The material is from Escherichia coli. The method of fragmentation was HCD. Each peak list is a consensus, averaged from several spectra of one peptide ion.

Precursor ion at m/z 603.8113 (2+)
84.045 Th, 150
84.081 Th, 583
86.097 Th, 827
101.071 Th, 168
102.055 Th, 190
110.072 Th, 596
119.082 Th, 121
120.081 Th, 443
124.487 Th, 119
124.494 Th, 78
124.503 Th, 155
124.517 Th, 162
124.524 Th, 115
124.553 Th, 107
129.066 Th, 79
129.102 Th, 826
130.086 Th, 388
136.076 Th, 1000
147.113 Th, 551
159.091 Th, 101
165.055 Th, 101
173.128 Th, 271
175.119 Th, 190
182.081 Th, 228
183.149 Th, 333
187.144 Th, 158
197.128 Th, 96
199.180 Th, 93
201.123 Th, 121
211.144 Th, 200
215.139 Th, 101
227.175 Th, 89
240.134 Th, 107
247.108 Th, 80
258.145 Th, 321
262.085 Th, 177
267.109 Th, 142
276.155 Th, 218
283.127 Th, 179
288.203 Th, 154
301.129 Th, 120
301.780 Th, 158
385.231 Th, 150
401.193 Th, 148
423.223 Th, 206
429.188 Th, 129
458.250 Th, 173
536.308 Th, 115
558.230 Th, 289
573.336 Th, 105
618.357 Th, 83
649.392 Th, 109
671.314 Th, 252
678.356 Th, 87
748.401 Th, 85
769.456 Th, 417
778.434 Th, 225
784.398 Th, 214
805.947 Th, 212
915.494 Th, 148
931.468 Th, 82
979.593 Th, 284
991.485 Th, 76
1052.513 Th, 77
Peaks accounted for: Imm-E-H2O 84.05 | Imm-K-NH3 84.08 | Imm-L/I 86.10 | a2 101.07 | Imm-E 102.06 | Imm-H 110.07 | Imm-F 120.08 | b2 129.07 | y1-H2O 129.10 | y1-NH3 130.09 | Imm-Y 136.08 | y1 147.11 | internal IL-CO 199.18 | internal IL 227.18 | y2-H2O 258.15 | internal HE 267.11 | y2 276.16 | internal YH 301.13 | a4 401.19 | y3 423.22 | b4 429.19 | y7++ 458.25 | y4 536.31 | b5 558.23 | y5 649.39 | b6 671.31 | y6 778.43 | b7 784.40 | y7 915.49 | b8 931.47
Peptide: GAYHEILFEK [0.99]
Modifications: none | Elemental formula: C57H83N13O16 | Monoisotopic mass: 1205.6081 Da | Taxon: Escherichia coli | Order not shown by the fragments: G1-A2